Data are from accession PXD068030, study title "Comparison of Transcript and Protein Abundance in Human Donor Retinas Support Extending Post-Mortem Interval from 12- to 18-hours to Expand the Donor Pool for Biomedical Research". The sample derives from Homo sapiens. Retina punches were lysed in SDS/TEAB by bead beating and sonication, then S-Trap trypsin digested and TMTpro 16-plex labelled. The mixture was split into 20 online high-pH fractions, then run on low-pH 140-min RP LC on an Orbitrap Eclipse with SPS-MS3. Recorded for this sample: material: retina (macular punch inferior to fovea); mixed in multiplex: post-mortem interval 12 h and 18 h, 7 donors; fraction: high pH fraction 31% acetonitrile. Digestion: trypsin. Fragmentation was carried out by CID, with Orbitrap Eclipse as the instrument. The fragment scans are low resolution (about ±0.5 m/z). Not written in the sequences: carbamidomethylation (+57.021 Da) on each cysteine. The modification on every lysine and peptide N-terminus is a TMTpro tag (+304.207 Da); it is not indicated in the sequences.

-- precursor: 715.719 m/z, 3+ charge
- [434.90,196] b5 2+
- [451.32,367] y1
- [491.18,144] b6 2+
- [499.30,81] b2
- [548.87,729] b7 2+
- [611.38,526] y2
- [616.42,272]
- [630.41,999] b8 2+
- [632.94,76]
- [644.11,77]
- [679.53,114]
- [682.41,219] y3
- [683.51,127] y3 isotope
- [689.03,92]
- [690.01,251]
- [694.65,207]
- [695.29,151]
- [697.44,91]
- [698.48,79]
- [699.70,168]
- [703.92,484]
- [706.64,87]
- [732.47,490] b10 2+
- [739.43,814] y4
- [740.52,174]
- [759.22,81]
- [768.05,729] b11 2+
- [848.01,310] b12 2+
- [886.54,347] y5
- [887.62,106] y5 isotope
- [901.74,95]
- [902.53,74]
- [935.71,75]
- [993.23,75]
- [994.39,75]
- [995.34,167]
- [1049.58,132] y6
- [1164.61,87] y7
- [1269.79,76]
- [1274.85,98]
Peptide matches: {"GHQLQLDYFGACK": "99%"}
Mods: only the fixed ones
Elemental formula: C84[13C]14H151N21[15N]4O26S
Theoretical neutral mass: 2144.1334 Da
Matched intensity: 67%
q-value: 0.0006
Protein: SPARC-like protein 1 (SPARCL1, Q14515)
Species: Homo sapiens
Precursor neutral mass: 2144.135 Da
Stretches of unproven order: G1-H2, Q3-Q5